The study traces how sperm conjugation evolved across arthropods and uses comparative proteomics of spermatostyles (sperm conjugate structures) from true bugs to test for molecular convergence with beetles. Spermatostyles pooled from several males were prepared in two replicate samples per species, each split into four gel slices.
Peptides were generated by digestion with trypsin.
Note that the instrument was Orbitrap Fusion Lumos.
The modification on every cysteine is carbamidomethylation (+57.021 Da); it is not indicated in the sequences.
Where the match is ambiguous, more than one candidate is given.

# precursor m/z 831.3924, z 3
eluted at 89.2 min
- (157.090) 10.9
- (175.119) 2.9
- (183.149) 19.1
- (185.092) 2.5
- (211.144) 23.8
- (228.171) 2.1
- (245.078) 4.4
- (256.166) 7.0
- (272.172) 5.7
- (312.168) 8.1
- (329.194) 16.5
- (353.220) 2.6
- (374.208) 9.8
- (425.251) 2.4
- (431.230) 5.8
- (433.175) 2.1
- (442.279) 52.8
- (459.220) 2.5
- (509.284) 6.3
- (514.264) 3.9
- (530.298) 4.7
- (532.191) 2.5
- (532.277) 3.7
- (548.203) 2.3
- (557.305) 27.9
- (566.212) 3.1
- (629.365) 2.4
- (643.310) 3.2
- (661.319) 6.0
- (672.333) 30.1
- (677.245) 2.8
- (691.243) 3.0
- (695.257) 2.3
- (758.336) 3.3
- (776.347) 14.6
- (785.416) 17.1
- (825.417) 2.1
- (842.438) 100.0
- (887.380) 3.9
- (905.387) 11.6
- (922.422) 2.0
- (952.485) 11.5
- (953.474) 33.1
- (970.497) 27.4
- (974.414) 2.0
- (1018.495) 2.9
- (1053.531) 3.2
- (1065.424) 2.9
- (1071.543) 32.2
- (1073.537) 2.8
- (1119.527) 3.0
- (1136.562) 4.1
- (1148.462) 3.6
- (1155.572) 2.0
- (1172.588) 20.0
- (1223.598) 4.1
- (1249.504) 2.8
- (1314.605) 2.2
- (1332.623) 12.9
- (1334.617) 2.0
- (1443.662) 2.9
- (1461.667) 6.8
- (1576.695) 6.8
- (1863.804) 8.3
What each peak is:
175.119  y1
183.149  PL-CO internal
211.144  PL internal
228.171  a3
245.078  ED internal
256.166  b3
272.172  y2
312.168  y3-NH3
329.194  y3
353.220  b4
374.208  PLY internal
425.251  y4-NH3
431.230  PLYG internal
442.279  y4
532.277  PLYGT internal
557.305  y5
629.365  b6
661.319  PLYGTE internal
672.333  y6
785.416  y7
825.417  y8-NH3
842.438  y8
952.485  y9-H2O
953.474  y9-NH3
970.497  y9
1053.531  y10-H2O
1071.543  y10
1155.572  y11-NH3
1172.588  y11
1314.605  y12-H2O
1332.623  y12
1443.662  y13-H2O
1461.667  y13
1576.695  y14
1863.804  y17
Shortlist:
  GVVPLYGTEDECTTQGLDDLGPR	99%
PTMs: only the fixed ones | Backbone bonds with an ion: 17 of 22 | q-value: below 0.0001 | Source protein: Fructose-bisphosphate aldolase (g.28722, A0A1B6FL84) | Location: 113-135